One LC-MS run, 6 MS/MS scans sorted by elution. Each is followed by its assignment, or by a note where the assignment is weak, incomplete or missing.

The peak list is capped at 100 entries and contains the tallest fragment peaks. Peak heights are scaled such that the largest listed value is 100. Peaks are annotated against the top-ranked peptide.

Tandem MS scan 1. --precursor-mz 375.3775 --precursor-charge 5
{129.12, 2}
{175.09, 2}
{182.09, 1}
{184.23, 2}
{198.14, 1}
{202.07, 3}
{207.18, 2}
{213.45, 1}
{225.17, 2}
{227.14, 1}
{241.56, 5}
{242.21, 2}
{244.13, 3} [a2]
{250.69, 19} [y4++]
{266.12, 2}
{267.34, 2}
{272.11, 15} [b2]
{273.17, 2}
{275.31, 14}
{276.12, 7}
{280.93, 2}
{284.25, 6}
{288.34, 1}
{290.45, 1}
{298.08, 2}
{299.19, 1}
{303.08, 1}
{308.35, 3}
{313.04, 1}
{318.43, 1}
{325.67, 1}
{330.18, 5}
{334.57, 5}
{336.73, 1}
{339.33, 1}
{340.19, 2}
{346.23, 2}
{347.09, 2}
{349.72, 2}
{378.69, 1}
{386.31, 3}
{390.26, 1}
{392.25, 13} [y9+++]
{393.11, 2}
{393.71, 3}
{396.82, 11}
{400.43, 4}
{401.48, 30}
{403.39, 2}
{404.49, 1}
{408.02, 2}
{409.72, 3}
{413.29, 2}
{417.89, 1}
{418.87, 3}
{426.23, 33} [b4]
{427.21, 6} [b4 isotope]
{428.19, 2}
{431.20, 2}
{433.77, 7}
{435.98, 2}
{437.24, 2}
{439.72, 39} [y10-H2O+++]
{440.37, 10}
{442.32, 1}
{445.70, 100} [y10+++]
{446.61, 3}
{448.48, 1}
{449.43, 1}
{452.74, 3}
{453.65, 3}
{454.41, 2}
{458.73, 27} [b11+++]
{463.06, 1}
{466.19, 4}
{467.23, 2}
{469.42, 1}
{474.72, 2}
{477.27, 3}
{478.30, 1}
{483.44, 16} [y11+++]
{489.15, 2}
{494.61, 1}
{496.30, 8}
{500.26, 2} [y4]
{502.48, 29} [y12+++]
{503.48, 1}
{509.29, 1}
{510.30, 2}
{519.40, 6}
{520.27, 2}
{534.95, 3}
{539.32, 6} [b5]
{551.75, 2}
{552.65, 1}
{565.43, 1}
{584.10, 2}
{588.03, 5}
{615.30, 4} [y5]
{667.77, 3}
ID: [Formyl]-SRPGLC[Carbamidomethyl]HMYKDSHTR (confidence 65%) or S[Formyl]RPGLC[Carbamidomethyl]HMYKDSHTR (confidence 15%)
The peaks do not settle the modification site.

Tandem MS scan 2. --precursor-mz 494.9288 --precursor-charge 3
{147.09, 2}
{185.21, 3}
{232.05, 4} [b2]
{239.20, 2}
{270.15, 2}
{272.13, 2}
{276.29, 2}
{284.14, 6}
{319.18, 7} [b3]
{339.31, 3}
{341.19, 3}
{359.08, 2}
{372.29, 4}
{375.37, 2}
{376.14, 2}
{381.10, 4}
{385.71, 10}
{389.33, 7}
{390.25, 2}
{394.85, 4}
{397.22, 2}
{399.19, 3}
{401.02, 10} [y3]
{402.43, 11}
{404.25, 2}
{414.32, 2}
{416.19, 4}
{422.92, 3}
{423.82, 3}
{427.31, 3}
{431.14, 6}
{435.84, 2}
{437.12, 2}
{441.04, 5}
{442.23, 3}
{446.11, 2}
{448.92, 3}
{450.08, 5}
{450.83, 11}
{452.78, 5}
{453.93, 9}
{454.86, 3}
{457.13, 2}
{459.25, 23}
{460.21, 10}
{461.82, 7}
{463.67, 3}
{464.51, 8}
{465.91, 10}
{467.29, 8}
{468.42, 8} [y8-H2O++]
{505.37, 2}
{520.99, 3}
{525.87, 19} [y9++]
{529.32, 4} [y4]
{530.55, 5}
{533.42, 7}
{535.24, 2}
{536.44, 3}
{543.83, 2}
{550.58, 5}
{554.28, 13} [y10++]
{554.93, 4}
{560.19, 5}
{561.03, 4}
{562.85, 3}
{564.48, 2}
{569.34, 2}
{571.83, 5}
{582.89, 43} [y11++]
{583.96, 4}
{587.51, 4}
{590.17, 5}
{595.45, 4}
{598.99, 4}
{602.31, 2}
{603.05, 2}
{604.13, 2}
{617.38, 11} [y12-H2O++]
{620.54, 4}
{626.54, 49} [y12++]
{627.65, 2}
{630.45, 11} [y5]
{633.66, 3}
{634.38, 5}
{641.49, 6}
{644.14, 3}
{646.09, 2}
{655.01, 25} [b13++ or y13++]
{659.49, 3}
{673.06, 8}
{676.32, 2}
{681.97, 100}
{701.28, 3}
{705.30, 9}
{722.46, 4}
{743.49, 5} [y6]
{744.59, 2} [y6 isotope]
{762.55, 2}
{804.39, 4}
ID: C[Propionamide]GSGGPPIITKPER (confidence 75%)

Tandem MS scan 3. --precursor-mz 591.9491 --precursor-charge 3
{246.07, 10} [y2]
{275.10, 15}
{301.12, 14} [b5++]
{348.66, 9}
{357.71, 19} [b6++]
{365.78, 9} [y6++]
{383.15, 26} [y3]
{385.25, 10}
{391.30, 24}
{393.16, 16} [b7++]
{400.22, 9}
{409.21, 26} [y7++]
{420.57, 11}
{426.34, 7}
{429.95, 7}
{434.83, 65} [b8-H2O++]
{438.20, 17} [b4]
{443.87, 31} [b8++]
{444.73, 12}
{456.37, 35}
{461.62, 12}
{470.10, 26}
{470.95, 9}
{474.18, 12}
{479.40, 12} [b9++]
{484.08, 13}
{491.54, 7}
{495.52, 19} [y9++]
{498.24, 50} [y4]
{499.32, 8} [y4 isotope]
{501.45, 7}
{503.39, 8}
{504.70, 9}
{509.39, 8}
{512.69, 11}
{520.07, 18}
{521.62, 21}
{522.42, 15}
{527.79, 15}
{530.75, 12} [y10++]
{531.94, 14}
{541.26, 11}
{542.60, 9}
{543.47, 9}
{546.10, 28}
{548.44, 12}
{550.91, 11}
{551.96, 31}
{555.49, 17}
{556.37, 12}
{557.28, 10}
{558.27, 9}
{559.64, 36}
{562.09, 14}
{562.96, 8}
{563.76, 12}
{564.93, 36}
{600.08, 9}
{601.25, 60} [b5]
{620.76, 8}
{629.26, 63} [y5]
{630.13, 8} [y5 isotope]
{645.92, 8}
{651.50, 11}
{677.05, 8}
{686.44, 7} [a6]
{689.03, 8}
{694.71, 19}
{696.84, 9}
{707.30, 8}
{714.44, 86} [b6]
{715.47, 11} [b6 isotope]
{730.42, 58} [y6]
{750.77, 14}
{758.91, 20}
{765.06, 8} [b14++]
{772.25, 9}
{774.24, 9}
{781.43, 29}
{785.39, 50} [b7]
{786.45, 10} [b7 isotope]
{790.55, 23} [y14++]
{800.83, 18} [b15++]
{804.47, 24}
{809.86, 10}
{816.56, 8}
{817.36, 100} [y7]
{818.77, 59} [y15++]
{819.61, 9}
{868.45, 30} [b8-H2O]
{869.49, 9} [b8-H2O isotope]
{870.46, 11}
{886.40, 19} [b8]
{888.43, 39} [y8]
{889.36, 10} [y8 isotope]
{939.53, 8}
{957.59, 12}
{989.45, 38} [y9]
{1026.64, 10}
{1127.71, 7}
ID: HGSK[Formyl]YLATASTMDHAR (confidence 50%) or HGS[Formyl]KYLATASTMDHAR (confidence 35%) or [Formyl]-HGSKYLATASTMDHAR (confidence 10%)
The peaks do not settle the modification site.
From protein: Myelin basic protein (Mbp, P02688) | Residues: 11-26

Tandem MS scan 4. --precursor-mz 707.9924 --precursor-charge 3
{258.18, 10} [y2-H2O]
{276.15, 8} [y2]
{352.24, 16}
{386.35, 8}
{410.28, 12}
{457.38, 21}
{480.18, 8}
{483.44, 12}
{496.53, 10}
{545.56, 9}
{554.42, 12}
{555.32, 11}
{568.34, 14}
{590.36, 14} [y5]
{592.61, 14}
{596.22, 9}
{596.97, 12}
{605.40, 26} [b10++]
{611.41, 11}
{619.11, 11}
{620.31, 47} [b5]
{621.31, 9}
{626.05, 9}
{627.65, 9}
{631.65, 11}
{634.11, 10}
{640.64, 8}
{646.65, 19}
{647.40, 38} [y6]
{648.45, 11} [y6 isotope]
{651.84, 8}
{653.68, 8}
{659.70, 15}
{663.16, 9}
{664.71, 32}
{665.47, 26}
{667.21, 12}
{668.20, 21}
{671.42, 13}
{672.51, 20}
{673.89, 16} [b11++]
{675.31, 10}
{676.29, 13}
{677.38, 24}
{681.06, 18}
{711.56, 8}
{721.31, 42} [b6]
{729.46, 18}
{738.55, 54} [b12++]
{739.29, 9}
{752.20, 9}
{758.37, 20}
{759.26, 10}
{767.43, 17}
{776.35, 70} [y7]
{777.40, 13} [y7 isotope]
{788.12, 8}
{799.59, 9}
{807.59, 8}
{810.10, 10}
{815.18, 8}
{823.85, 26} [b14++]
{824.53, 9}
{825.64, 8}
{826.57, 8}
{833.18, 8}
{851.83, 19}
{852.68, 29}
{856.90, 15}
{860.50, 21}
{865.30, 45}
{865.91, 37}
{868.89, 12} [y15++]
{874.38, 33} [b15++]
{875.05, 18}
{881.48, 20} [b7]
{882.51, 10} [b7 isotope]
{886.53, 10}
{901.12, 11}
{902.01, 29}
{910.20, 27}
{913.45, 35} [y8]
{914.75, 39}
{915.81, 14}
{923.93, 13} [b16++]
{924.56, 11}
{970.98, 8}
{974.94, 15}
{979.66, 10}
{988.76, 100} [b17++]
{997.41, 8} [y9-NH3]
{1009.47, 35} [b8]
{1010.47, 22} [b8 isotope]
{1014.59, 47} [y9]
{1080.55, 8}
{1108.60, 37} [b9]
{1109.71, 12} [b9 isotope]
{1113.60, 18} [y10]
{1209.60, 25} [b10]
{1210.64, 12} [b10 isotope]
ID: [Formyl]-SRNSFTC[Carbamidomethyl]QVTHEGNTVEK (confidence 75%) or S[Formyl]RNSFTC[Carbamidomethyl]QVTHEGNTVEK (confidence 10%)
The peaks do not settle the modification site.

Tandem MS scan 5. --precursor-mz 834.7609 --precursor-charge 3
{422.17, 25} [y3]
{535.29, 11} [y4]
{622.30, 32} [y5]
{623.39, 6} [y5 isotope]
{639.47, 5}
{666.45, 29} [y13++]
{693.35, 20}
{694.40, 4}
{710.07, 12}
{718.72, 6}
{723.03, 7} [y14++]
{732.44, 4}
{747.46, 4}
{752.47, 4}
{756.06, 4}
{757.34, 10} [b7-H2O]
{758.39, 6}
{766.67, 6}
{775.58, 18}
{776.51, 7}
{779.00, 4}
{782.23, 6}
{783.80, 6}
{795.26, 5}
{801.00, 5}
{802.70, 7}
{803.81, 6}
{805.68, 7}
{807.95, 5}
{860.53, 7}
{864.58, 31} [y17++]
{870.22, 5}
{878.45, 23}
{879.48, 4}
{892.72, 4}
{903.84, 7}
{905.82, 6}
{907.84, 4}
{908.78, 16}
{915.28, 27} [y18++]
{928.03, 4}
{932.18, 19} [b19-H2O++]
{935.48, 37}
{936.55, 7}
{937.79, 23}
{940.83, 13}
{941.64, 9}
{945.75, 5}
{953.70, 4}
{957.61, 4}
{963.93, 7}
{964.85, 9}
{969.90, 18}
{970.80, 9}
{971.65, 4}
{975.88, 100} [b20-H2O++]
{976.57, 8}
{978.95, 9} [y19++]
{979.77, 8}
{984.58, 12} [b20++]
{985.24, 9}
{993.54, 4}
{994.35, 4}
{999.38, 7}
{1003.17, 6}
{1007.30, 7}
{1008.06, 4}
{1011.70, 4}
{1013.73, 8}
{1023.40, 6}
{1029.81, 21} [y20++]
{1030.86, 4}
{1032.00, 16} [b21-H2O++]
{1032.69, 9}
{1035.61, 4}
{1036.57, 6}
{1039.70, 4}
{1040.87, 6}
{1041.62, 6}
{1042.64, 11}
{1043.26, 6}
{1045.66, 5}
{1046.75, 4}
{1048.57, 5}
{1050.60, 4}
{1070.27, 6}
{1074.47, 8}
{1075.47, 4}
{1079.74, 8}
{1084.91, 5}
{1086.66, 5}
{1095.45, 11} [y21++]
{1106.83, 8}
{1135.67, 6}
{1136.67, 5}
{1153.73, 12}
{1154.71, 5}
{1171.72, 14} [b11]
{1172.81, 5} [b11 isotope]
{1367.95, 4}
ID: DVVMTQTPVSLS[Dehydrated]VSLGGQVSISC[Carbamidomethyl]R (confidence 30%) or DVVMTQTPVSLSVS[Dehydrated]LGGQVSISC[Carbamidomethyl]R (confidence 30%) or DVVMTQTPVS[Dehydrated]LSVSLGGQVSISC[Carbamidomethyl]R (confidence 5%)
The peaks do not settle the modification site.

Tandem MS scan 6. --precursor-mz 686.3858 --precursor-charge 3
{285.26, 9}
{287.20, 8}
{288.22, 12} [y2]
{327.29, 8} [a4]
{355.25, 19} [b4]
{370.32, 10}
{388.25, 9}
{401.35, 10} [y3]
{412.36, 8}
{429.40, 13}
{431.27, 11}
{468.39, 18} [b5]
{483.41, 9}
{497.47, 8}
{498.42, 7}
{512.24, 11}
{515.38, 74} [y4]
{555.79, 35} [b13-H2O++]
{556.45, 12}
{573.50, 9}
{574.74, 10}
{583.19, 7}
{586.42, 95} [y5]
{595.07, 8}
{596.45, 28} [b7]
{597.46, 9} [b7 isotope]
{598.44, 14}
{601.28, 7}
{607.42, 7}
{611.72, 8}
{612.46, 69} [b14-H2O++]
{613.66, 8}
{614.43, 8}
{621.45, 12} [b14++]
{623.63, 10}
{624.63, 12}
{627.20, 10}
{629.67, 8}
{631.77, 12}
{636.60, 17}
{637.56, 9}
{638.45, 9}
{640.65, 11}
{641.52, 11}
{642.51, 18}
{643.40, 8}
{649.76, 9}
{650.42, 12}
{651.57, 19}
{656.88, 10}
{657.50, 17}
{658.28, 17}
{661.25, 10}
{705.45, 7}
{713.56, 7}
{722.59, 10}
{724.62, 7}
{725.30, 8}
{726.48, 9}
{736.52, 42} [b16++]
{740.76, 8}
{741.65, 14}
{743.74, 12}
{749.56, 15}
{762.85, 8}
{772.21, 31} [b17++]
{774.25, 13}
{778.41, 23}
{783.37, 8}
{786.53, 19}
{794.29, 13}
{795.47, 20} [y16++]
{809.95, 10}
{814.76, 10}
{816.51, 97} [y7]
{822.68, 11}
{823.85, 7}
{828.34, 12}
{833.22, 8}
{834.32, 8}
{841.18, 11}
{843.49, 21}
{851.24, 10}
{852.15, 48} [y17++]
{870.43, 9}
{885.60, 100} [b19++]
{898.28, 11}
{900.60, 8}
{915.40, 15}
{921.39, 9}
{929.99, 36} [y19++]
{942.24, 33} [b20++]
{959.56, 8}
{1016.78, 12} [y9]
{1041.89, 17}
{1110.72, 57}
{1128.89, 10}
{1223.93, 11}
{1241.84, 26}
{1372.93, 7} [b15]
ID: VVGVIGASGSS[Formyl]VSIMVANILR (confidence 40%) or VVGVIGASGS[Formyl]SVSIMVANILR (confidence 35%) or VVGVIGAS[Formyl]GSSVSIMVANILR (confidence 10%)
The peaks do not settle the modification site.

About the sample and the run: The study covers Mus musculus and Rattus norvegicus. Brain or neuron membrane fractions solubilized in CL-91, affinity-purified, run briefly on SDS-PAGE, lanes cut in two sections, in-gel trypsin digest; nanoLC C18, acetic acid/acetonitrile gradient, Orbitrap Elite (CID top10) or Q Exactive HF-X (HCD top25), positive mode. The sample: material: brain membrane fraction; treatment: affinity purification with anti-GRM4; method: Orbitrap Elite, CID top10. Proteins were subjected to digestion with trypsin. Spectra were acquired by CID fragmentation. The fragment scans are low resolution (about ±0.5 m/z).